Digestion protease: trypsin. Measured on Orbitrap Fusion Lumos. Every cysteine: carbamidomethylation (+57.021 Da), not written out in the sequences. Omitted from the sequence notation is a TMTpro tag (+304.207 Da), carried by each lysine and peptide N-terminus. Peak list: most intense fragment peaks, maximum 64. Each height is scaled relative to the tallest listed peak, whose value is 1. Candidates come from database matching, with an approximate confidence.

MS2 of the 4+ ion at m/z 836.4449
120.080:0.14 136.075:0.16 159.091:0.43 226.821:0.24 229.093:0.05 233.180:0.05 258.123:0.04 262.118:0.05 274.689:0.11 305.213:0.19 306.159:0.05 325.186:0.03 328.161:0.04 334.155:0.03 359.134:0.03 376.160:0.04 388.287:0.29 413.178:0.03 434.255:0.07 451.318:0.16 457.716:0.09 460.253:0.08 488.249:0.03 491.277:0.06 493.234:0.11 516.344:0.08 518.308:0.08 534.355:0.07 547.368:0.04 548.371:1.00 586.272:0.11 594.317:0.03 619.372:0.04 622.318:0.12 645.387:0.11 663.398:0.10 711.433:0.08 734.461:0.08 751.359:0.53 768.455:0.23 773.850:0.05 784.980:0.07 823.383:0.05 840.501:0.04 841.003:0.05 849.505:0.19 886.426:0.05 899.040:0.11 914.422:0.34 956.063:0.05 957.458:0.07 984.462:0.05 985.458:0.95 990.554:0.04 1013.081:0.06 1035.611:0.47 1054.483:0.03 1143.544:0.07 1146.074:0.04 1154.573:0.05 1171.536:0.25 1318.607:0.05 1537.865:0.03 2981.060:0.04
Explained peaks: 451.318 = y1 +K, 548.371 = y2 +P, 274.689 = y2^2, 711.433 = y3 +Y, 768.455 = y4 +G, 1035.611 = y7 +PGI, 518.308 = y7^2, 734.461 = y8^2 +K, 784.980 = y9^2 +T, 849.505 = y10^2 +E, 899.040 = y11^2 +V, 956.063 = y12^2 +N, 1013.081 = y13^2 +N, 434.255 = b1 +E, 491.277 = b2 +G, 622.318 = b3 +M, 751.359 = b4 +E, 914.422 = b5 +Y, 985.458 = b6 +A, 1171.536 = b7 +W, 1318.607 = b8 +F, 1154.573 = b14^2, 840.501 = y10-18^2, 1146.074 = b14-17^2, 594.317 = a3, 886.426 = a5, 957.458 = a6, 1143.544 = a7, 229.093 = int. NN, 258.123 = int. AW, 262.118 = int. FN, 306.159 = int. WF-28, 325.186 = int. PGIG, 328.161 = int. NNV, 334.155 = int. WF, 376.160 = int. FNN, 488.249 = int. PGIGY, 516.344 = int. TK-18, 534.355 = int. TK, 645.387 = int. ETK-18, 663.398 = int. ETK, 120.080 = imm(F), 136.075 = imm(Y), 159.091 = imm(W), 305.213 = cleaved tag, 841.003 = y10-18^2 13C
Top hit: EGMEYAWFNNVETKPGIGYPK 99%
Formula: C136[13C]21H235N29[15N]6O42S
Monoisotopic mass: 3341.7576 Da